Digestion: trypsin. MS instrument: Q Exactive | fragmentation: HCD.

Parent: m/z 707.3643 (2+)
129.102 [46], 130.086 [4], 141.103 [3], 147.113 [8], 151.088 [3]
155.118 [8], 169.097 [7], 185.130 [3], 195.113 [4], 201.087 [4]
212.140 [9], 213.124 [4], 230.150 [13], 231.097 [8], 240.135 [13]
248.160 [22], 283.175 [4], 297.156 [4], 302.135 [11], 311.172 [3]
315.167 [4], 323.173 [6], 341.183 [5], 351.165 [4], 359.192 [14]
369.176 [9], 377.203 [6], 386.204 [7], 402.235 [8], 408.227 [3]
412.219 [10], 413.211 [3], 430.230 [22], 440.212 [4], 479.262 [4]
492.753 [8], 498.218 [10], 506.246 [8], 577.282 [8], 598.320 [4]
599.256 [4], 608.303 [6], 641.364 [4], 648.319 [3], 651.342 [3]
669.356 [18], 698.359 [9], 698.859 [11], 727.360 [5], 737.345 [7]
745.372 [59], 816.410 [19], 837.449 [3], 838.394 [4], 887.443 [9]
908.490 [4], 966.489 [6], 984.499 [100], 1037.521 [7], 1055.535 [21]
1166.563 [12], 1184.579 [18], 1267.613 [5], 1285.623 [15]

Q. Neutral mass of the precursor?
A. It is 1412.714 Da, since (m/z − 1.00728) × 2 gives that value.

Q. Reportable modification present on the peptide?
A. Yes; deamidation on Q11.

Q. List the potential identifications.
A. KTEAPAAPAAQ[Deamidated]ETK
Match confidence: very strong
Alternative assignments: nothing close

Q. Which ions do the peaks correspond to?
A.
| m/z | ion |
|---|---|
| 147.113 | y1+ |
| 248.160 | y2+ |
| 377.203 | y3+ |
| 506.246 | y4+ |
| 577.282 | y5+ |
| 648.319 | y6+ |
| 745.372 | y7+ |
| 816.410 | y8+ |
| 887.443 | y9+ |
| 984.499 | y10+ |
| 492.753 | y10++ |
| 1055.535 | y11+ |
| 1184.579 | y12+ |
| 1285.623 | y13+ |
| 230.150 | b2+ |
| 359.192 | b3+ |
| 430.230 | b4+ |
| 598.320 | b6+ |
| 669.356 | b7+ |
| 837.449 | b9+ |
| 908.490 | b10+ |
| 1037.521 | b11+ |
| 1166.563 | b12+ |
| 1267.613 | b13+ |
| 129.102 | y1-H2O+ |
| 130.086 | y1-NH3+ |
| 727.360 | y7-H2O+ |
| 966.489 | y10-H2O+ |
| 212.140 | b2-H2O+ |
| 213.124 | b2-NH3+ |
| 341.183 | b3-H2O+ |
| 412.219 | b4-H2O+ |
| 651.342 | b7-H2O+ |
| 402.235 | a4+ |
| 641.364 | a7+ |
| 698.359 | precursor-H2O++ |
| 141.103 | AP-CO internal |
| 169.097 | AP internal |
| 201.087 | EA internal |
| 231.097 | TE internal |
| 240.135 | APA internal |
| 302.135 | TEA internal |
| 311.172 | APAA internal |
| 369.176 | EAPA internal |
| 408.227 | PAAPA internal |
| 479.262 | PAAPAA internal |
| 498.218 | PAAQ[Deamidated]E internal |
| 698.859 | precursor-H2O++ iso1 |

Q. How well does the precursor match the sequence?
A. We calculate m/z 707.3646, so the error is -0.5 ppm.

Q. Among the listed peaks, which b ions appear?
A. b2, b3, b4, b6, b7, b9, b10, b11, b12 and b13.

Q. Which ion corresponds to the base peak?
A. At m/z 984.499 the ion is y10+, which denotes the last 10 residues (PAAPAAQETK), charge 1+.